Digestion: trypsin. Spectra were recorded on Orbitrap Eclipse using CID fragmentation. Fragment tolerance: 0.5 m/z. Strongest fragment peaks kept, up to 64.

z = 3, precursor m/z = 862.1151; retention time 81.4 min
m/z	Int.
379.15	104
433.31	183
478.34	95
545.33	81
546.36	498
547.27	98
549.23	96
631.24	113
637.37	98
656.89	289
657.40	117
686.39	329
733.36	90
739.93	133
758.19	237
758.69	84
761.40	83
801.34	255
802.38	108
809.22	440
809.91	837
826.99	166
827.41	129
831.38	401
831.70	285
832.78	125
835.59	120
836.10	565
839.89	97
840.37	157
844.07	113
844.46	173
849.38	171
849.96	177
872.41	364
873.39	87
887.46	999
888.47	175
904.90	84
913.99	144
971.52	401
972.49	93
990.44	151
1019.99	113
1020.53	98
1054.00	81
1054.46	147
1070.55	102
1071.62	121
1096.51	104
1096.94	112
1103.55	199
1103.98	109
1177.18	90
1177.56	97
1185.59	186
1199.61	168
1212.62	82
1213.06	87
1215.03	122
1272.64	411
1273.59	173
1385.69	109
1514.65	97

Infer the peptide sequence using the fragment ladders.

Precursor record: m/z 862.1151 | charge 3+ | neutral mass 2583.323 Da.

y series from the C-terminal end, starting value H2O + H+ (19.018):
y? 379.15: +360.13 = unidentified residues
y? 478.34: +99.19 = V
y? 549.23: +70.89 = A
y? 686.39: +137.16 = H
y? 801.34: +114.95 = D
y? 872.41: +71.07 = A
y? 971.52: +99.11 = V
y? 1070.55: +99.03 = V
y? 1185.59: +115.04 = D
y? 1272.64: +87.05 = S
y? 1385.69: +113.05 = L/I
How far from the last y ion to MH+? 1198.64 = unidentified residues

Starting from a proton (1.007), the b series reads from the N-terminus:
b1 433.31: +432.30 = Q with the terminal +304.21
b2 546.36: +113.05 = L/I
b? 887.46: +341.10 = unidentified residues
b? 1071.62: +184.16 = tentatively A + L/I, or P + S, order unknown
b? 1199.61: +127.99 = Q
b? 1514.65: +315.04 = tentatively E + W, order unknown

Sequence with mass gaps: [+304.2071]-QL(341.10 Da)(184.16 Da)QLSDVVADHAV(360.13 Da). I and L are not distinguished.

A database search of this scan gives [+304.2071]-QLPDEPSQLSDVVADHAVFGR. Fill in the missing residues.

341.10 = PDE (calculated 341.122)
184.16 = PS (calculated 184.085)
360.13 = FGR (calculated 360.191)
Calculated mass 2583.325 Da; observed 2583.323 Da.

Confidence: 0.99
Fragment matches: [(379.15, "y3"), (478.34, "y4"), (549.23, "y5"), (686.39, "y6"), (801.34, "y7"), (872.41, "y8"), (971.52, "y9"), (1070.55, "y10"), (1185.59, "y11"), (1272.64, "y12"), (1385.69, "y13"), (849.38, "y16++"), (913.99, "y17++"), (1019.99, "y19++"), (433.31, "b1"), (546.36, "b2"), (887.46, "b5"), (1071.62, "b7"), (1199.61, "b8"), (1514.65, "b11"), (758.19, "b11++"), (1054.00, "b17++"), (1103.55, "b18++"), (1177.56, "b19++"), (547.27, "b2 13C"), (802.38, "y7 13C"), (873.39, "y8 13C"), (888.47, "b5 13C"), (972.49, "y9 13C"), (1273.59, "y12 13C")]